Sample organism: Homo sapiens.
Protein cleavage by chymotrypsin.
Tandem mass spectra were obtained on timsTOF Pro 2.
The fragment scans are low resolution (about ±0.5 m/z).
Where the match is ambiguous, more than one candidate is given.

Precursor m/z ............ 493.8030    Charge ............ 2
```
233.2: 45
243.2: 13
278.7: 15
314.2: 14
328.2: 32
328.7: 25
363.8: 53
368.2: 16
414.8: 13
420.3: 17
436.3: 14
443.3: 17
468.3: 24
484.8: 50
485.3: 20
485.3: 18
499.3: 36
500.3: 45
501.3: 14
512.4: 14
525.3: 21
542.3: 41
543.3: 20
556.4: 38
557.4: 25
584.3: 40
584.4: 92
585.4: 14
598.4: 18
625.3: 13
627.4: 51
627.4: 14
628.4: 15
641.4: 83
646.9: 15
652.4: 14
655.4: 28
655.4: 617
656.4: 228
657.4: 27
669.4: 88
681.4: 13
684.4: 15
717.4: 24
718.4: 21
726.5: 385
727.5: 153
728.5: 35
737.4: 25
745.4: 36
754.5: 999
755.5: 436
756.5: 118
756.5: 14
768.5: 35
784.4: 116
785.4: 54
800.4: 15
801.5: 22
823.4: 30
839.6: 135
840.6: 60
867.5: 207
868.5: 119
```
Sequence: INRTVAVIT, 70%; else LRQSVGLLT, 25%
Another sequence also explains some of the peaks.
Peaks accounted for (first sequence):
```
233.2: 45 [y2+]
243.2: 13 [?]
278.7: 15 [?]
314.2: 14 [?]
328.2: 32 [?]
328.7: 25 [?]
363.8: 53 [?]
368.2: 16 [?]
414.8: 13 [?]
420.3: 17 [?]
436.3: 14 [?]
443.3: 17 [?]
468.3: 24 [b4-NH3+]
484.8: 50 [p-H2O++]
485.3: 20 [?]
485.3: 18 [?]
499.3: 36 [?]
500.3: 45 [?]
501.3: 14 [?]
512.4: 14 [?]
525.3: 21 [?]
542.3: 41 [?]
543.3: 20 [?]
556.4: 38 [a5+]
557.4: 25 [?]
584.3: 40 [?]
584.4: 92 [b5+]
585.4: 14 [?]
598.4: 18 [?]
625.3: 13 [?]
627.4: 51 [a6+]
627.4: 14 [?]
628.4: 15 [?]
641.4: 83 [?]
646.9: 15 [?]
652.4: 14 [?]
655.4: 28 [?]
655.4: 617 [b6+]
656.4: 228 [b6+ 13C]
657.4: 27 [?]
669.4: 88 [?]
681.4: 13 [?]
684.4: 15 [?]
717.4: 24 [?]
718.4: 21 [?]
726.5: 385 [a7+]
727.5: 153 [?]
728.5: 35 [?]
737.4: 25 [b7-NH3+]
745.4: 36 [?]
754.5: 999 [b7+]
755.5: 436 [b7+ 13C]
756.5: 118 [?]
756.5: 14 [?]
768.5: 35 [?]
784.4: 116 [?]
785.4: 54 [?]
800.4: 15 [?]
801.5: 22 [?]
823.4: 30 [?]
839.6: 135 [a8+]
840.6: 60 [?]
867.5: 207 [b8+]
868.5: 119 [b8+ 13C]
```